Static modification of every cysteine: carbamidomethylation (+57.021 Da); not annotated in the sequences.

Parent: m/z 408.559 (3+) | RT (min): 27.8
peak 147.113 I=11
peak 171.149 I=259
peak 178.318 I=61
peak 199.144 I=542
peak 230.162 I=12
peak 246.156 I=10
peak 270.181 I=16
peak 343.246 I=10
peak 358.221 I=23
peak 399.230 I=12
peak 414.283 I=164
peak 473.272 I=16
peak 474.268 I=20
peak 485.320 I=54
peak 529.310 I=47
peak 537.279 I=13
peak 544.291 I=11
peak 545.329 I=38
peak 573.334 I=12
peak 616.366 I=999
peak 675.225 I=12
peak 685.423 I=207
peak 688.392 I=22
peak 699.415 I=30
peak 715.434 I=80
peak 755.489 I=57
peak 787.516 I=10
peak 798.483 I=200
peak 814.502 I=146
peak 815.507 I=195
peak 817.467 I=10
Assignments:
147.113 → y1 +K
537.279 → z5
688.392 → c7
474.268 → c10++ +AST
Leading candidate: KLSAVGDASTFK, 90%
Formula: C54H90N14O18; Theoretical neutral mass: 1222.6558 Da; Matched intensity: 2%; Bond coverage: 3 of 11; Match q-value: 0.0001; Neutral mass: 1222.655 Da; Residues whose order the peaks leave open: K1-D7, A8-T10
Likely co-fragmented peptide: VVADAIVK/2 at m/z 407.76, with b2 199.144, b3 270.181, y5 545.329, y6 616.366, y7 715.434

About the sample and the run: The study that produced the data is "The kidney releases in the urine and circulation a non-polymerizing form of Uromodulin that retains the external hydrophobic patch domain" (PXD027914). Sample conditions: organism: Homo sapiens; method: Orbitrap Fusion Lumos, trypsin digest, EThcD. Protease used: trypsin. MS/MS fragmentation: EThcD.